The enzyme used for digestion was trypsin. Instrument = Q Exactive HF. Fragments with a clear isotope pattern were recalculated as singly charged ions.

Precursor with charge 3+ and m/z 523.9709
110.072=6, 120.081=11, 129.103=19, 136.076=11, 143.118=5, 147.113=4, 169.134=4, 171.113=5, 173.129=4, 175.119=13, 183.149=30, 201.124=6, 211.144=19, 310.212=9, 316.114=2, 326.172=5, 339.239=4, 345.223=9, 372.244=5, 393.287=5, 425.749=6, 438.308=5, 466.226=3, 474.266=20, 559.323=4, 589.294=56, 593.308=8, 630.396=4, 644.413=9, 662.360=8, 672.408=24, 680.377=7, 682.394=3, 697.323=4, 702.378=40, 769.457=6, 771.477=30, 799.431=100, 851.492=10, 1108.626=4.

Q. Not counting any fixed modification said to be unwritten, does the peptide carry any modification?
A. Modifications to report: none.

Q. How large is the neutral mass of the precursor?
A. First m/z − 1.00728, then × 3: 1568.891 Da.

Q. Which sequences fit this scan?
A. LGYKPLVPLDEAVR, near certain

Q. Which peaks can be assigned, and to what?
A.
799.431	y7
589.294	y5
702.378	y6
771.477	b7
183.149	int PL-CO
672.408	b6
474.266	y4
211.144	int PL
175.119	y1
136.076	Imm-Y
345.223	y3
310.212	int PLV
644.413	a6
438.308	int KPLV
326.172	int PLD
143.118	a2
171.113	b2
1108.626	y10
559.323	b5
339.239	int KPL
316.114	int DEA

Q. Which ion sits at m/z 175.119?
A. You are looking at y1 at m/z 175.119, which corresponds to the last residue (R), charge 1+.

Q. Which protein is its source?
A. Sterol-4-alpha-carboxylate 3-dehydrogenase ERG26, decarboxylating (SMACR_04350, A0A8S9A1X7), residues 343 to 356.

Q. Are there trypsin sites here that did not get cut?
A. None were missed.

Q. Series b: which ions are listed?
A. b2, b5, b6 and b7.